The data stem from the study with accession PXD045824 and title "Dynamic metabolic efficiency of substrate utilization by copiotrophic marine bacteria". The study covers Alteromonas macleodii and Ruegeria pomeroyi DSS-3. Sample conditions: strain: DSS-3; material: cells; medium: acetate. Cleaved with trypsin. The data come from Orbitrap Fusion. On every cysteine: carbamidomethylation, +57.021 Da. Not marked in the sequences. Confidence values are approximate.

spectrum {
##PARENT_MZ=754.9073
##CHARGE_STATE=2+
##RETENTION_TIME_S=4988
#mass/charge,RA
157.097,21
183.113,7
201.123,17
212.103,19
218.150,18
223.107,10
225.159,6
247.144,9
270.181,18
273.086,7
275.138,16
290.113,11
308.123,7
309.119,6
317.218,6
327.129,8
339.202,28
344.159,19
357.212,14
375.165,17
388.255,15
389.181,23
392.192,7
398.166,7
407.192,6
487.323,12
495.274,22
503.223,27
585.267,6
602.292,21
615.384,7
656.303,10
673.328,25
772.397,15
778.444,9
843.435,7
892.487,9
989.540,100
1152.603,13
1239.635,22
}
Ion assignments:
* 218.15 = y2 +AK
* 317.22 = y3 +V
* 388.26 = y4 +A
* 487.32 = y5 +V
* 615.38 = y6 +Q
* 778.44 = y7 +Y
* 892.49 = y8 +N
* 989.54 = y9 +P
* 495.27 = y9²⁺
* 1152.60 = y10 +Y
* 1239.64 = y11 +S
* 157.10 = b2 +GV
* 270.18 = b3 +I
* 357.21 = b4 +S
* 201.12 = y2-NH3
* 339.20 = b4-H2O
* 212.10 = PN internal
* 375.17 = YPN internal
* 503.22 = PNYQ internal
* 602.29 = PNYQV internal
* 673.33 = PNYQVA internal
Best candidate: GVISYPNYQVAVAK
Match confidence: 0.99
Modifications: none; Molecular formula: C70H109N17O20; Theoretical neutral mass: 1507.8035 Da; Precursor mass error: -2.3 ppm; Bond coverage: 11 of 13; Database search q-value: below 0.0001; Protein match: LysM domain/M23/M37 peptidase (SPO2686, Q5LQ10); Protein positions: 60-73; Taxon: Ruegeria pomeroyi; Precursor neutral mass: 1507.800 Da